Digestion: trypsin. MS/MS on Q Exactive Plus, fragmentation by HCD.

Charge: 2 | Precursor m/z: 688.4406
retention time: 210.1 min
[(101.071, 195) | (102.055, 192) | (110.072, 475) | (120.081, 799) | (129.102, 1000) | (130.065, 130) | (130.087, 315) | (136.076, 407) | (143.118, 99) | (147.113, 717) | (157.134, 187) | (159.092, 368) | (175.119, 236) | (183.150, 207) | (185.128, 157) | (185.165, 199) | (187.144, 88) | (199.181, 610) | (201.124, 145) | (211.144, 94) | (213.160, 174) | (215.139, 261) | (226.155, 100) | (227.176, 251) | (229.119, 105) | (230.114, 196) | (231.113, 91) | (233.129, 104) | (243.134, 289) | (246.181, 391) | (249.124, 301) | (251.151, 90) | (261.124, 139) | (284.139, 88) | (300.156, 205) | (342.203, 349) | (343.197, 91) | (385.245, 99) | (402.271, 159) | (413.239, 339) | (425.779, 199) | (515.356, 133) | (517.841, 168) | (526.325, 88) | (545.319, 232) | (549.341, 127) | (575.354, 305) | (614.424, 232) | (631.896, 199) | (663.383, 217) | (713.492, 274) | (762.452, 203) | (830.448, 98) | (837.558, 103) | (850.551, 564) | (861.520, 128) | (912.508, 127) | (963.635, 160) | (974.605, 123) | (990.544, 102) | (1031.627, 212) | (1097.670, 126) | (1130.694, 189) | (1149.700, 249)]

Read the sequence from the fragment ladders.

The precursor at m/z 688.4406, charge 2+, has a neutral mass of 1374.867 Da.

y ladder as read from the C-terminus, with water plus a proton (19.018) as the base:
y1 147.113: +128.095 = K
y2 246.181: +99.068 = V
y 402.271: +156.090 = a mass that would fit R, or G + V
y 515.356: +113.085 = L/I
y 614.424: +99.068 = V
y 713.492: +99.068 = V
y 850.551: +137.059 = H
y 963.635: +113.084 = L/I
y 1149.700: +186.065 = a mass that would fit W, or A + D, or E + G
Spacing between the final y ion and MH+: 226.17 = a mass that would fit L/I + L/I

Here is the b series, read from the N-terminus and starting from a proton (1.007):
b2 227.176: +226.169 = a mass that would fit L/I + L/I
b3 342.203: +115.027 = D
b4 413.239: +71.036 = A
b5 526.325: +113.086 = L/I
b6 663.383: +137.058 = H
b7 762.452: +99.069 = V
b8 861.520: +99.068 = V
b9 974.605: +113.085 = L/I
b10 1031.627: +57.022 = G
b11 1130.694: +99.067 = V
From the last b ion to the whole peptide (MH+ - H2O): 227.17 = a mass that would fit K + V

Partial sequence: [226.169]DALHVVLGVVK. L = Leu or Ile.

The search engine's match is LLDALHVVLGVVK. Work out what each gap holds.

226.169 = LL (calculated 226.168)
Total: 1374.860 Da calculated, 1374.867 Da from the precursor.

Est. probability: 99%
Marked peaks:
  110.072 imm. H
  129.102 y1-H2O
  130.087 y1-NH3
  147.113 y1
  157.134 internal AL-CO
  185.128 internal AL
  185.165 internal VL-CO
  199.181 a2
  201.124 internal LD-CO
  213.160 internal VL
  227.176 b2
  229.119 internal LD
  246.181 y2
  251.151 internal LH
  300.156 internal LDA
  342.203 b3
  385.245 y4-NH3
  402.271 y4
  413.239 b4
  425.779 y8^2+
  515.356 y5
  517.841 y10^2+
  526.325 b5
  575.354 y11^2+
  614.424 y6
  631.896 y12^2+
  663.383 b6
  713.492 y7
  762.452 b7
  850.551 y8
  861.520 b8
  963.635 y9
  974.605 b9
  1031.627 b10
  1130.694 b11
  1149.700 y11